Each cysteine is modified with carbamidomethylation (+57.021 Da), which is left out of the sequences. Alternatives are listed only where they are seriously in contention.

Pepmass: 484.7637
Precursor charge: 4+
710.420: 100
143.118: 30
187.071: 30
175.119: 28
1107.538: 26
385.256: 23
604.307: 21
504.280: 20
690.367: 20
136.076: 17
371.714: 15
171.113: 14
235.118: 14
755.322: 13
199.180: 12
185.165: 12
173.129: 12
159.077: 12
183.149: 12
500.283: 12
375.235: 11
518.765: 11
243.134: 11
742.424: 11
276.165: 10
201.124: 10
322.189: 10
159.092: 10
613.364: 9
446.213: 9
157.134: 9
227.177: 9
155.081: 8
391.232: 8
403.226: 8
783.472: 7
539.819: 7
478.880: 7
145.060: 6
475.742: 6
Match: GLGGELKPHM[Oxidation]PLSVEVTR
Posterior probability: 90%
Modifications: oxidation on M10; Elemental formula: C84H142N24O26S; Calculated monoisotopic mass: 1935.0248 Da; Error: +0.5 ppm; Cleavages seen: 6 of 17; Taxon: Pseudomonas aeruginosa; Precursor neutral mass: 1935.026 Da
Interpreted peaks: 175.12 (y1); 276.17 (y2); 375.24 (y3); 504.28 (y4); 171.11 (b2); 518.77 (b10++); 143.12 (a2)

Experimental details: The biological source of the sample is Pseudomonas aeruginosa BWHPSA046. Experimental condition: strain: PAO1; material: total cell lysate; extract: streptavidin enrichment of desthiobiotin-clicked proteins. The protease here was trypsin. The spectra were recorded on Q Exactive Plus. The peak lists were processed by MaxQuant, which moves fragments of known charge to their 1+ m/z.